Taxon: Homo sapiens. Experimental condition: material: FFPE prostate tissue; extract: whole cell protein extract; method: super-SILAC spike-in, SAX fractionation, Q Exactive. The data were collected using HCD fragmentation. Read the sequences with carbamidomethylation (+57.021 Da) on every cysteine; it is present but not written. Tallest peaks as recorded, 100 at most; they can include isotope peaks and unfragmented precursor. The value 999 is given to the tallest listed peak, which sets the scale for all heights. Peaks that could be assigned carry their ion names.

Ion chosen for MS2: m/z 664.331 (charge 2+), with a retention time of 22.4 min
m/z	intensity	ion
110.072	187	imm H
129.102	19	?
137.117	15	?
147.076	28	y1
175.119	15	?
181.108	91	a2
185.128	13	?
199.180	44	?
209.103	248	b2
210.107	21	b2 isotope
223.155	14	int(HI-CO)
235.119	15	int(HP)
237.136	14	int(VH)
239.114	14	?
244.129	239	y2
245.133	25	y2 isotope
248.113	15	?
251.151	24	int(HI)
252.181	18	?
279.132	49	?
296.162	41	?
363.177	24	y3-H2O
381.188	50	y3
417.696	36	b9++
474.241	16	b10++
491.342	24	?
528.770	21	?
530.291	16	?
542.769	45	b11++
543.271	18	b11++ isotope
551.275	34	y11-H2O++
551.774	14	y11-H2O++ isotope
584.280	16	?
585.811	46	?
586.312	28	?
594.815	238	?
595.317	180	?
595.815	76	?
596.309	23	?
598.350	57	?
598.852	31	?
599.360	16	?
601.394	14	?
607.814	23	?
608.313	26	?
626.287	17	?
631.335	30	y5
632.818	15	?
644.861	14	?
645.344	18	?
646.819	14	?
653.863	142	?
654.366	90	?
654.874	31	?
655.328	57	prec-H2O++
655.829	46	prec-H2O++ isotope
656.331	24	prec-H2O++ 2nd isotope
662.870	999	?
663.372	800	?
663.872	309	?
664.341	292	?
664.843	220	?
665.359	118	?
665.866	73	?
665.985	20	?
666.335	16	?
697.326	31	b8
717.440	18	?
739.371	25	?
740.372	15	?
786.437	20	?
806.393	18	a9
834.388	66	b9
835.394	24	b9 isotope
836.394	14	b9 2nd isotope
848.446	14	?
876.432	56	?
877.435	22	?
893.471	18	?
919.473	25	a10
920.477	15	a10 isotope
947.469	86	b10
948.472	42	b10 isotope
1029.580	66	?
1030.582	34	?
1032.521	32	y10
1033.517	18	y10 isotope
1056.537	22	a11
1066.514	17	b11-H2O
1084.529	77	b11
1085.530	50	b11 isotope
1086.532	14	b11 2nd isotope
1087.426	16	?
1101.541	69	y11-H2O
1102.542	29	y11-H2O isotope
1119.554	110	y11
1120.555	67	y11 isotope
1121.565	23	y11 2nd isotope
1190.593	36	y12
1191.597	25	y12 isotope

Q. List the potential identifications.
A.
#1 HASGGSTVHIHPQ | 99%

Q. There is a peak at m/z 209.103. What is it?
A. The peak at m/z 209.103 is assigned to b2, which represents the first 2 residues (HA), charge 1+.

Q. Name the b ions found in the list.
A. b2, b8, b9, b10 and b11.

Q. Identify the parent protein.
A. E3 ubiquitin-protein ligase HUWE1 (HUWE1, Q7Z6Z7), residues 3315 to 3327.

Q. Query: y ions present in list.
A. y1, y2, y3, y5, y10, y11 and y12.